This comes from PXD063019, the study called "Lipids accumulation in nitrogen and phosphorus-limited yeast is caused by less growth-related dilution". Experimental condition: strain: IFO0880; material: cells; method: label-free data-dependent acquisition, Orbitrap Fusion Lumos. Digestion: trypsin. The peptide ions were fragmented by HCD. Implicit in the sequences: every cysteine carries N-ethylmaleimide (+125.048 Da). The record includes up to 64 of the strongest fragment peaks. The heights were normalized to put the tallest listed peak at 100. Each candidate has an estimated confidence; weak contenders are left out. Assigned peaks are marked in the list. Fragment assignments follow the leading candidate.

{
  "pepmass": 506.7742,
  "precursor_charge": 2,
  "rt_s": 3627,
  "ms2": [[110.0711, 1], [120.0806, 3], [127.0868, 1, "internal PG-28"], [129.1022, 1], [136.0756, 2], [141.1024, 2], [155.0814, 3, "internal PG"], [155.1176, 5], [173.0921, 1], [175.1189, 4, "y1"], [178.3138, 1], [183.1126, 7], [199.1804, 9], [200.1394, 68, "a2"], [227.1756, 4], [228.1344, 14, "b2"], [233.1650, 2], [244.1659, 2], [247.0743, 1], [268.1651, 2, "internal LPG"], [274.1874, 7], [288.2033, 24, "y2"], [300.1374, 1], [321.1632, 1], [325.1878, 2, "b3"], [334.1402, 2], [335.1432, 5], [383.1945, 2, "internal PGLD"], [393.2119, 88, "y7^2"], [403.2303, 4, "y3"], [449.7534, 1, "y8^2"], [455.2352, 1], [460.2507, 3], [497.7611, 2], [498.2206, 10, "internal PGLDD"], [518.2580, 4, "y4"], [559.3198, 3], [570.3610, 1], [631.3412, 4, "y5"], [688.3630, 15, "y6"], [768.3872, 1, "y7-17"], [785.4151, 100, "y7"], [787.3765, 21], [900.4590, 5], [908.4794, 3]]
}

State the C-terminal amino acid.
Arginine [R].

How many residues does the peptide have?
A total of 9 residues.

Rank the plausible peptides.
NLPGLDDLR
ID confidence: 0.99
Another precursor seems to contribute: ILCVADVR, 2+, precursor 507.28. Ions: b2 227.1756, y2 274.1874, b3 455.2352, y4 460.2507, y5 559.3198, y6 787.3765, y7 900.4590